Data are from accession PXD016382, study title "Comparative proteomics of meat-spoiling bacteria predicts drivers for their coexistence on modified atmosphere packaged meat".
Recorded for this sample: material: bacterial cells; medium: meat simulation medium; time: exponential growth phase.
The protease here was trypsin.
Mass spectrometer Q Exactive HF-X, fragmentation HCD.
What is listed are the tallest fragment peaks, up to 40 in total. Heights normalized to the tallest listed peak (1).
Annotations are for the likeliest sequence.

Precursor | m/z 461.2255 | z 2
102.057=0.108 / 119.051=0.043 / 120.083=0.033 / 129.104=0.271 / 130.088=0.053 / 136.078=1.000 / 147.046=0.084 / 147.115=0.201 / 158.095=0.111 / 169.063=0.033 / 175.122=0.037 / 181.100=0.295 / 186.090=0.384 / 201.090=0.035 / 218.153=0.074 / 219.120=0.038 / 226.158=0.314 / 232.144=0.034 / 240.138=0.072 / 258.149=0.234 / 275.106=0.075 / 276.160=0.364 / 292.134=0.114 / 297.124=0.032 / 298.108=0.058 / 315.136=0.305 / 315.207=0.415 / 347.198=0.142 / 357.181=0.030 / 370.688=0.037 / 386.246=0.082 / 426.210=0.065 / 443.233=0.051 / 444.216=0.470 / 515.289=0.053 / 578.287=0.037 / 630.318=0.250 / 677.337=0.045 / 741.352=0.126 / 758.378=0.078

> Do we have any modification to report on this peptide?
No, nothing to report.

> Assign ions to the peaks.
102.06 -> imm E, 136.08 -> imm Y, 201.09 -> internal EA, 218.15 -> y2, 226.16 -> internal PK, 258.15 -> y5^2, 275.11 -> b2-NH3, 292.13 -> b2, 315.21 -> y3, 370.69 -> y7-H2O^2, 386.25 -> y4, 515.29 -> y5, 630.32 -> y6, 741.35 -> y7-NH3, 758.38 -> y7

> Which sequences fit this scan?
YQDEAPKA
Confidence in the match: 0.99